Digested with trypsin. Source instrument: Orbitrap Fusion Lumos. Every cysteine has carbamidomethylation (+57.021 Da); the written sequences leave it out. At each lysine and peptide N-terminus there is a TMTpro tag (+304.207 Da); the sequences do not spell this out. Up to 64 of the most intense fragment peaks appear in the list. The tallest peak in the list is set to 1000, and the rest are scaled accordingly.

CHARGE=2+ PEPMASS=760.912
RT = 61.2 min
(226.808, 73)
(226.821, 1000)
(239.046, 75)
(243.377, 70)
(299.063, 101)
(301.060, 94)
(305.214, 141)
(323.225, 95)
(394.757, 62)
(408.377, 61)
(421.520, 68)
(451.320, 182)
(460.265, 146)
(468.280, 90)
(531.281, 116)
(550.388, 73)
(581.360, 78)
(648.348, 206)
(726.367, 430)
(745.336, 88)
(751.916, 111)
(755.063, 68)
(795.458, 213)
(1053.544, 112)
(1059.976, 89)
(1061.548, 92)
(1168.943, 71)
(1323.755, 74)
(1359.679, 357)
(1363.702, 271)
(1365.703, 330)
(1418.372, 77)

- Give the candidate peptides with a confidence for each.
  YLVDHEWVR
Est. probability: 95%

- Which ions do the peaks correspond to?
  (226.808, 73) ?
(226.821, 1000) ?
(239.046, 75) ?
(243.377, 70) ?
(299.063, 101) ?
(301.060, 94) ?
(305.214, 141) whole tag
(323.225, 95) ?
(394.757, 62) ?
(408.377, 61) ?
(421.520, 68) ?
(451.320, 182) ?
(460.265, 146) y3
(468.280, 90) b1
(531.281, 116) b6++
(550.388, 73) ?
(581.360, 78) b2
(648.348, 206) ?
(726.367, 430) y5
(745.336, 88) ?
(751.916, 111) ?
(755.063, 68) ?
(795.458, 213) b4
(1053.544, 112) y8
(1059.976, 89) ?
(1061.548, 92) b6
(1168.943, 71) ?
(1323.755, 74) ?
(1359.679, 357) ?
(1363.702, 271) ?
(1365.703, 330) ?
(1418.372, 77) ?

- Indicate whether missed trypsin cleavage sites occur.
  Zero missed sites.

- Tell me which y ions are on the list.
  y3, y5 and y8.

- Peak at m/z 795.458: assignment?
  It is b4 at m/z 795.458: the first 4 residues (YLVD), charge 1+.

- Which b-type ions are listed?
  b1, b2, b4 and b6.